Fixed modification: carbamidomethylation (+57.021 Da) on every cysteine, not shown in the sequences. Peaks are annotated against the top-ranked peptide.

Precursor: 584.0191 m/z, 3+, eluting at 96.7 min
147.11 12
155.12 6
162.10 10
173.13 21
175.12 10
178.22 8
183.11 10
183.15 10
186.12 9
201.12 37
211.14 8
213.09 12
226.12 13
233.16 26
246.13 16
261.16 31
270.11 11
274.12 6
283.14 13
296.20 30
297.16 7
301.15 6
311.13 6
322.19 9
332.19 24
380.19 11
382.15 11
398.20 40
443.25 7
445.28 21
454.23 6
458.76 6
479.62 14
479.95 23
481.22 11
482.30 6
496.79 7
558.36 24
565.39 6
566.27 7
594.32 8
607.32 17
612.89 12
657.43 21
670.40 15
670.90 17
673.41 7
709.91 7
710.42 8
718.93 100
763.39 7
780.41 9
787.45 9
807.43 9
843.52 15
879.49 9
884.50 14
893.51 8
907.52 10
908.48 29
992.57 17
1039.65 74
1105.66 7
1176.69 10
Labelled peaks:
y1 147.11
y2 261.16
y3 332.19
y4 445.28
y5 558.36
y6 657.43
y8 843.52
y10 1039.65
y12^2+ 612.89
y13^2+ 670.40
y14^2+ 718.93
y14^3+ 479.62
b2 201.12
b9 907.52
y14-H2O^2+ 709.91
y14-NH3^2+ 710.42
b2-H2O 183.11
b3-H2O 296.20
a2 173.13
LP-CO internal 183.15
GK internal 186.12
LP internal 211.14
PN[Deamidated] internal 213.09
PN[Deamidated]G internal 270.11
N[Deamidated]GK internal 301.15
PN[Deamidated]GK internal 398.20
PVSVV internal 482.30
PN[Deamidated]GKPV internal 594.32
y14^3+ iso1 479.95
y13^2+ iso1 670.90
Ranking: {"LSLPN[Deamidated]GKPVSVVLLANK": 0.99}
Molecular formula: C80H140N20O23
Error: -2.6 ppm
Intensity explained: 64%
Backbone bonds with an ion: 12 of 16
Source protein: Ras-related protein Rab-38 (RAB38, P57729)
Protein positions: 112-128
Measured neutral mass: 1749.035 Da

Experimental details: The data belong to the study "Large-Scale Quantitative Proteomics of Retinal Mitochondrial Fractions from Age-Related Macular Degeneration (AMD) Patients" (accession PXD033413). The sample was obtained from Homo sapiens. Conditions of this sample: material: retinal pigment epithelium, organelle-enriched fraction; clinical group: early AMD (Minnesota Grading System stage 2). Digest: trypsin. Source instrument: Orbitrap Fusion Lumos.